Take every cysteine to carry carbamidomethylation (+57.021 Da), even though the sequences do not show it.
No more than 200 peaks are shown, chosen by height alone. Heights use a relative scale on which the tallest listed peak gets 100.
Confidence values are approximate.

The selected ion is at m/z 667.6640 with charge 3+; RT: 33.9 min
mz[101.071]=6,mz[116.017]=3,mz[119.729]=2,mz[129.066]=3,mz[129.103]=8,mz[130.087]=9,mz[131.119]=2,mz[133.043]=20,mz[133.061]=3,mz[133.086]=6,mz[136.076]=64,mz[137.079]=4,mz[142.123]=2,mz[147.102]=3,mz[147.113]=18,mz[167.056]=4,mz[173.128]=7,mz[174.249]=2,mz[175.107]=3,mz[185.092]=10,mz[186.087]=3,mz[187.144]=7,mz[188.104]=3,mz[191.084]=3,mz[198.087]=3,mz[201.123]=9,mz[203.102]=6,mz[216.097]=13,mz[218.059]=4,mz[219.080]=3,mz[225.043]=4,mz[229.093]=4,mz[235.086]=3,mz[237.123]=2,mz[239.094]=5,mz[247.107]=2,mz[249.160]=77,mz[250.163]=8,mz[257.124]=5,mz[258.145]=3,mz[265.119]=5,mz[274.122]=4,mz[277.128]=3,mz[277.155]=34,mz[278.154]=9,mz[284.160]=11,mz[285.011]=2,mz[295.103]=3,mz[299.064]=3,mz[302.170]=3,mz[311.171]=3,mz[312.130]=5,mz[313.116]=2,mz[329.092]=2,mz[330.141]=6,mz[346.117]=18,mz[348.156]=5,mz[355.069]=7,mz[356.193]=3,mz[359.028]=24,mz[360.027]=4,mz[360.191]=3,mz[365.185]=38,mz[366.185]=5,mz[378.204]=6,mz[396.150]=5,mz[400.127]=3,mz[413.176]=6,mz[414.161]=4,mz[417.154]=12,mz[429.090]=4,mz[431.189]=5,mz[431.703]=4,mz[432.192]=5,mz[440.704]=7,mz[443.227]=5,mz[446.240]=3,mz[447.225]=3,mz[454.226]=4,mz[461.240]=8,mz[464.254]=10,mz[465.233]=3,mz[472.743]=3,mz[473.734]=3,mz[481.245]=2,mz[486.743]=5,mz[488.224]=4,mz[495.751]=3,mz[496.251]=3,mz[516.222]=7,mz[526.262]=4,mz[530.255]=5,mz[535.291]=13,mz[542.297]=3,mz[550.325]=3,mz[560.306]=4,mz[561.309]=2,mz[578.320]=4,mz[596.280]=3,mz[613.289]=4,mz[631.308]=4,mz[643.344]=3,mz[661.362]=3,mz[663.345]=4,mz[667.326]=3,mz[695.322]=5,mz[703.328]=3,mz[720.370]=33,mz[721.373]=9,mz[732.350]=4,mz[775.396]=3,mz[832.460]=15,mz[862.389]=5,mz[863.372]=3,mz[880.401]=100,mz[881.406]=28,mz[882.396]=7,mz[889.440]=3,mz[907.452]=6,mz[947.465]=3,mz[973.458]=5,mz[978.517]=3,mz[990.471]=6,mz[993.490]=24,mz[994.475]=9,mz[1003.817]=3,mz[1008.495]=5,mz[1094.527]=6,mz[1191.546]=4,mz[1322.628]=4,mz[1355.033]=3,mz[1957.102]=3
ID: IYTTVTNNTICGQAVSMK
Estimated probability: 99%
Elemental formula: C84H141N23O29S2
Precursor mass error: -0.3 ppm
Matched intensity: 76%
Specificity: one end was not made by the enzyme
Interpreted peaks:
Imm-Q	101.07
y1-18	129.10
y1-17	130.09
Imm-C(cam)	133.04
Imm-Y	136.08
Imm-Y 13C	137.08
y1	147.11
internal TV-28	173.13
internal TT-28	175.11
internal TT-18	185.09
internal GQ	186.09
internal TN-28	188.10
internal SM-28	191.08
internal TN-18	198.09
internal TV	201.12
internal TT	203.10
internal TN	216.10
internal CG	218.06
internal SM	219.08
internal NN	229.09
internal YT-28	237.12
internal YT-18	247.11
a2	249.16
a2 13C	250.16
internal GQA	257.12
internal AVS	258.15
internal YT	265.12
internal IC	274.12
b2	277.16
y2	278.15
internal TTV-18	284.16
internal TTV	302.17
internal TNN-18	312.13
internal TNN	330.14
internal CGQ	346.12
y3-17	348.16
internal GQAV	356.19
b3-18	360.19
y3	365.19
b3	378.20
internal CGQA	417.15
internal TNNT	431.19
y8-18^2	431.70
internal TICG	432.19
y8^2	440.70
internal NNTI	443.23
y4-18	446.24
y4-17	447.23
b4-18	461.24
y4	464.25
internal YTTV	465.23
y5	535.29
a5	550.33
b5-18	560.31
b5-18 13C	561.31
b5	578.32
y11-17^2	596.28
b6-18	661.36
y6	663.35
y13-18^2	703.33
y7	720.37
y7 13C	721.37
b7-18	775.40
y8-18	862.39
y8-17	863.37
y8	880.40
y8 13C	881.41
b8-18	889.44
b8	907.45
y9	993.49
b9	1008.50
y10	1094.53
y11-17	1191.55
y12	1322.63

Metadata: Digested with trypsin. MS instrument: Q Exactive HF | fragmentation: HCD.